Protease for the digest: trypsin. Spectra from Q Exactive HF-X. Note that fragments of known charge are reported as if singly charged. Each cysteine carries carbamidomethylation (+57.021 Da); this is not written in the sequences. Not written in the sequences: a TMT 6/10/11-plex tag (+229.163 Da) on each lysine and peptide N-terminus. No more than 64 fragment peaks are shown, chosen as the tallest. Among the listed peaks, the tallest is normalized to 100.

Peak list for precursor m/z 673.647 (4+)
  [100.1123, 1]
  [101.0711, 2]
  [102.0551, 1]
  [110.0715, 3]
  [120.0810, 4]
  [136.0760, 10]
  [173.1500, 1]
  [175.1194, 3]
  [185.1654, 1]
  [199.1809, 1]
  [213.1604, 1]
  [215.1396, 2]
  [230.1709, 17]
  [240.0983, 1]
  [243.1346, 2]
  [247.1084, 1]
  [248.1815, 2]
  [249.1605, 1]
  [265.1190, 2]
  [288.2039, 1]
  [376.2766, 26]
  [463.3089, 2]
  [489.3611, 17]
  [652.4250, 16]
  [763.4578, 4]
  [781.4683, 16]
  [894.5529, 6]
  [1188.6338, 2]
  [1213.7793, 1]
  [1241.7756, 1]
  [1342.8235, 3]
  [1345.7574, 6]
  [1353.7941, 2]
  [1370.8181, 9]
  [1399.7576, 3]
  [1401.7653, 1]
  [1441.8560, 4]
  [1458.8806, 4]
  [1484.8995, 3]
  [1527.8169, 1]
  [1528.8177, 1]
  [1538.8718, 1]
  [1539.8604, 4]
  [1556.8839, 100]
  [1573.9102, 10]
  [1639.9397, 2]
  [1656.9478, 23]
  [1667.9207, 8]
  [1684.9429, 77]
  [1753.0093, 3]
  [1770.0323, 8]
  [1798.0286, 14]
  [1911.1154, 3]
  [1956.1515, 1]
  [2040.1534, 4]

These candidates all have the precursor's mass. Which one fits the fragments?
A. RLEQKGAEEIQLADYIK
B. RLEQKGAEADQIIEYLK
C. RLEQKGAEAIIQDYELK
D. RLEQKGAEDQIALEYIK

B, RLEQKGAEADQIIEYLK.

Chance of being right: 99%
Identified fragments: 376.2766 [y1]; 489.3611 [y2]; 652.4250 [y3]; 781.4683 [y4]; 894.5529 [y5]; 1241.7756 [b7]; 1370.8181 [b8]; 1441.8560 [b9]; 1556.8839 [b10]; 1684.9429 [b11]; 1798.0286 [b12]; 1911.1154 [b13]; 2040.1534 [b14]; 763.4578 [y4-H2O]; 1353.7941 [b8-NH3]; 1538.8718 [b10-H2O]; 1539.8604 [b10-NH3]; 1667.9207 [b11-NH3]; 1213.7793 [a7]; 1342.8235 [a8]; 1656.9478 [a11]; 1770.0323 [a12]; 215.1396 [int LE-CO]; 243.1346 [int LE]; 101.0711 [imm. Q]; 102.0551 [imm. E]; 136.0760 [imm. Y]; 230.1709 [intact tag]